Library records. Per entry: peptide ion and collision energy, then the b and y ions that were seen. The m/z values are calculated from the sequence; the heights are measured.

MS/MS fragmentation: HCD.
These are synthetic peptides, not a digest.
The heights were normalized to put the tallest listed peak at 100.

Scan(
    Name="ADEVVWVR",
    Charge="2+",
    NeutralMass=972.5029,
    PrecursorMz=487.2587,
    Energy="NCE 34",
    mass=np.array([175.119, 187.071, 274.187, 280.171, 316.114, 415.182, 460.267, 559.335, 658.404, 787.446, 902.473]),
    relInt=np.array([21, 50, 13, 3, 35, 7, 58, 100, 48, 39, 10]),
    ann=["y1", "b2", "y2", "y4^2", "b3", "b4", "y3", "y4", "y5", "y6", "y7"]
)

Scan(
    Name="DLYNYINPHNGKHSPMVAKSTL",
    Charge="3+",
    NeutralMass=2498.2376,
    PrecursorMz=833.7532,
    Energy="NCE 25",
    mass=np.array([229.118, 392.182, 506.225, 519.314, 535.787, 669.288, 753.896, 802.422, 846.475, 859.444, 915.986, 997.517, 1054.539, 1136.071]),
    relInt=np.array([34, 17, 20, 15, 9, 33, 29, 100, 25, 55, 50, 44, 62, 41]),
    ann=["b2", "b3", "b4", "y5", "y10^2", "b5", "y14^2", "y15^2", "y8", "y16^2", "y17^2", "y18^2", "y19^2", "y20^2"]
)

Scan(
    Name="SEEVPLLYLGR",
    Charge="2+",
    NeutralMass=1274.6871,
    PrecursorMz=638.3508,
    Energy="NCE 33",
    mass=np.array([175.119, 217.082, 232.140, 345.224, 346.124, 416.258, 445.193, 465.792, 508.288, 621.372, 734.456, 768.414, 831.509, 930.577, 1059.620]),
    relInt=np.array([4, 41, 2, 3, 59, 8, 5, 1, 8, 8, 5, 1, 100, 6, 7]),
    ann=["y1", "b2", "y2", "y3", "b3", "y7^2", "b4", "y8^2", "y4", "y5", "y6", "b7", "y7", "y8", "y9"]
)

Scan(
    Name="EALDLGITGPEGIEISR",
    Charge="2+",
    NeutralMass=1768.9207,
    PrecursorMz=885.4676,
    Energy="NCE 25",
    mass=np.array([175.119, 201.087, 262.151, 314.171, 375.235, 429.198, 504.278, 542.282, 599.304, 614.830, 674.383, 712.388, 728.886, 785.428, 813.435, 870.457, 900.479, 957.500, 1058.548, 1171.632, 1228.653, 1341.737, 1456.764]),
    relInt=np.array([7, 8, 9, 6, 3, 21, 8, 12, 29, 4, 8, 23, 4, 8, 14, 6, 33, 67, 100, 16, 54, 12, 7]),
    ann=["y1", "b2", "y2", "b3", "y3", "b4", "y4", "b5", "b6", "y12^2", "y6", "b7", "y14^2", "y15^2", "b8", "b9", "y8", "y9", "y10", "y11", "y12", "y13", "y14"]
)

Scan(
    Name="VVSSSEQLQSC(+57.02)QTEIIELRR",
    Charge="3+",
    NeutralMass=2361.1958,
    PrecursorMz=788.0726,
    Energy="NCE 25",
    mass=np.array([175.119, 199.144, 286.176, 702.867, 717.341, 766.896, 823.438, 887.467, 951.989, 995.505, 1039.021, 1082.537, 1132.071]),
    relInt=np.array([4, 20, 6, 14, 4, 17, 20, 17, 10, 14, 20, 100, 5]),
    ann=["y1", "b2", "b3", "y11^2", "b7", "y12^2", "y13^2", "y14^2", "y15^2", "y16^2", "y17^2", "y18^2", "y19^2"]
)

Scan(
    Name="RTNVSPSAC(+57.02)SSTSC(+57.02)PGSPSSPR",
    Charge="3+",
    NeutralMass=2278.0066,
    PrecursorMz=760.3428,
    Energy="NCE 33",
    mass=np.array([272.148, 272.172, 392.701, 471.267, 472.716, 487.230, 543.289, 558.299, 630.321, 687.342, 742.384, 784.395, 813.421, 944.425, 973.452, 1031.458, 1060.484, 1132.505, 1147.516, 1219.537, 1335.596, 1495.626]),
    relInt=np.array([6, 4, 25, 9, 8, 5, 34, 21, 8, 10, 7, 100, 15, 20, 6, 23, 7, 7, 8, 6, 4, 6]),
    ann=["y5^2", "y2", "y8^2", "b4", "y9^2", "b9^2", "y5", "b5", "y6", "y7", "b7", "y8", "b8", "y9", "b9", "y10", "b10", "y11", "b11", "y12", "b13", "b14"]
)

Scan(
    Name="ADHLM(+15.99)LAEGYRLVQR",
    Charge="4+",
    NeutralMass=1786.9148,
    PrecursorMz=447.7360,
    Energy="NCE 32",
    mass=np.array([175.119, 187.071, 219.111, 292.628, 303.178, 324.130, 349.171, 402.246, 417.751, 437.214, 446.262, 510.783, 515.330, 534.624, 546.301, 572.966, 584.250, 602.844, 676.361, 697.334]),
    relInt=np.array([14, 2, 3, 9, 12, 7, 4, 2, 3, 10, 44, 100, 3, 3, 45, 2, 28, 16, 3, 16]),
    ann=["y1", "b2", "b4^2", "b5^2", "y2", "b3", "b6^2", "y3", "y6^2", "b4", "y7^2", "y8^2", "y4", "y13^3", "y9^2", "y14^3", "b5", "y10^2", "y11^2", "b6"]
)

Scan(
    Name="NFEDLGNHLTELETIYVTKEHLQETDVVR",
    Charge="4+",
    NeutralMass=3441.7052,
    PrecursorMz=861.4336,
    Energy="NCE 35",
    mass=np.array([175.119, 262.119, 373.256, 391.161, 488.283, 506.188, 548.791, 589.330, 613.312, 635.789, 677.360, 718.373, 727.884, 777.418, 846.432, 858.949, 915.491, 959.516, 966.015, 1030.537, 1061.205, 1087.079, 1096.575, 1202.124, 1225.617, 1353.712, 1454.760, 1553.828]),
    relInt=np.array([47, 49, 41, 15, 7, 13, 24, 30, 6, 12, 22, 30, 61, 48, 58, 100, 25, 46, 19, 18, 17, 14, 58, 20, 58, 19, 23, 12]),
    ann=["y1", "b2", "y3", "b3", "y4", "b4", "y9^2", "y5", "y10^2", "b11^2", "y11^2", "y6", "y12^2", "y13^2", "y7", "y14^2", "y15^2", "y8", "y16^2", "y17^2", "y27^3", "y18^2", "y9", "y20^2", "y10", "y11", "y12", "y13"]
)

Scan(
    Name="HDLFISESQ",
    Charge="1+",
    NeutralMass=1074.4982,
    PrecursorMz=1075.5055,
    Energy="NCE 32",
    mass=np.array([234.108, 253.093, 366.177, 513.246, 626.330, 713.362, 842.404]),
    relInt=np.array([11, 67, 66, 100, 35, 13, 12]),
    ann=["y2", "b2", "b3", "b4", "b5", "b6", "b7"]
)

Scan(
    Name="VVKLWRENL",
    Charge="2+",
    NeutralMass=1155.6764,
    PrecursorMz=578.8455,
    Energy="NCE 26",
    mass=np.array([132.102, 199.144, 327.239, 440.323, 456.277, 479.777, 513.298, 529.311, 531.289, 626.402, 717.368, 782.504, 830.452, 911.546, 958.547, 1057.615]),
    relInt=np.array([1, 14, 5, 14, 1, 100, 6, 22, 8, 2, 48, 1, 65, 1, 54, 2]),
    ann=["y1", "b2", "b3", "b4", "b7^2", "y7^2", "b8^2", "y8^2", "y4", "b5", "y5", "b6", "y6", "b7", "y7", "y8"]
)

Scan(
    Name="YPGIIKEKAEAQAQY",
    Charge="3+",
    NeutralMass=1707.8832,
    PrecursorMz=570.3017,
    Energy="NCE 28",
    mass=np.array([182.081, 261.123, 310.140, 318.145, 381.177, 431.229, 500.795, 544.313, 565.316, 600.835, 639.838, 664.864, 672.408, 700.383, 724.891, 764.412, 773.417, 801.451, 929.545, 1000.583, 1129.625, 1200.662]),
    relInt=np.array([100, 15, 10, 16, 2, 18, 2, 12, 6, 16, 1, 62, 2, 87, 7, 64, 9, 2, 2, 2, 3, 3]),
    ann=["y1", "b2", "y2", "b3", "y3", "b4", "b9^2", "b5", "b10^2", "b11^2", "y11^2", "b12^2", "b6", "b13^2", "y13^2", "b14^2", "y14^2", "b7", "b8", "b9", "b10", "b11"]
)

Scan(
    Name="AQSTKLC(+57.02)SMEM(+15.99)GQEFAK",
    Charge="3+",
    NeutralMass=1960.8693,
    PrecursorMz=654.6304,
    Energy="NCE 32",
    mass=np.array([147.113, 200.103, 218.150, 287.135, 365.218, 413.692, 494.261, 629.362, 679.341, 787.854, 826.376, 838.378, 872.871, 876.424, 881.894, 955.419, 1086.459, 1173.491]),
    relInt=np.array([31, 79, 24, 4, 30, 4, 21, 6, 79, 21, 42, 11, 6, 21, 100, 37, 7, 17]),
    ann=["y1", "b2", "y2", "b3", "y3", "y7^2", "y4", "b6", "y6", "y13^2", "y7", "y14^2", "b15^2", "b8", "y15^2", "y8", "y9", "y10"]
)

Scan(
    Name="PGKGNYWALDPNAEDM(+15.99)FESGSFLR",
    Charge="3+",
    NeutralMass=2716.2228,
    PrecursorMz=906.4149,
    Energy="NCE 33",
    mass=np.array([155.081, 175.119, 283.176, 288.203, 435.271, 454.241, 522.303, 579.325, 617.304, 666.357, 757.357, 795.400, 803.383, 808.357, 874.421, 942.468, 987.505, 1089.503, 1102.532, 1204.530]),
    relInt=np.array([12, 25, 21, 12, 12, 14, 10, 34, 27, 100, 14, 71, 27, 28, 38, 78, 22, 25, 67, 28]),
    ann=["b2", "y1", "b3", "y2", "y3", "b5", "y4", "y5", "b6", "y6", "b14^2", "y7", "b7", "y14^2", "b8", "y8", "b9", "y9", "b10", "y10"]
)

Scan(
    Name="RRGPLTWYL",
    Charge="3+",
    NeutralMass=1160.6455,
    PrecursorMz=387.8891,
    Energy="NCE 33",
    mass=np.array([132.102, 157.108, 185.619, 234.146, 290.688, 295.165, 313.210, 341.211, 434.251, 515.783, 580.368, 681.415, 867.495]),
    relInt=np.array([100, 2, 6, 4, 21, 13, 7, 87, 72, 12, 7, 18, 22]),
    ann=["y1", "b2^2", "b3^2", "b4^2", "b5^2", "y2", "b2", "b6^2", "b7^2", "b8^2", "b5", "b6", "b7"]
)